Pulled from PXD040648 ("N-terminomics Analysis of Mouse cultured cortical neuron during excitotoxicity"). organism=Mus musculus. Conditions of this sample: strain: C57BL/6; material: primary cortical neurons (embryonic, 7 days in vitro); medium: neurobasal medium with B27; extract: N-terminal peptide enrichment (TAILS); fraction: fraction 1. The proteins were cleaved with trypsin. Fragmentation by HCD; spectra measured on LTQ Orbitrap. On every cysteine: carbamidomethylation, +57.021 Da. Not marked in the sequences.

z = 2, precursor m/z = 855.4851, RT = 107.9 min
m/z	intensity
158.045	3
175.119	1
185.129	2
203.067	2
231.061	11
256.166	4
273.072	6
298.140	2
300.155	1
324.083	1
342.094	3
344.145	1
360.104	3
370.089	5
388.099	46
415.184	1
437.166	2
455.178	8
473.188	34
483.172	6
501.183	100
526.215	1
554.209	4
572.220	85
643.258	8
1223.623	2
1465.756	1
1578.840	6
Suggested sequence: [+32.0564]-VLLESEQFLTELTR, 40%
Neutral mass: 1708.956 Da
Marked peaks:
- y_1, 175.119
- y_10, 1223.623
- y_12, 1465.756
- y_13, 1578.840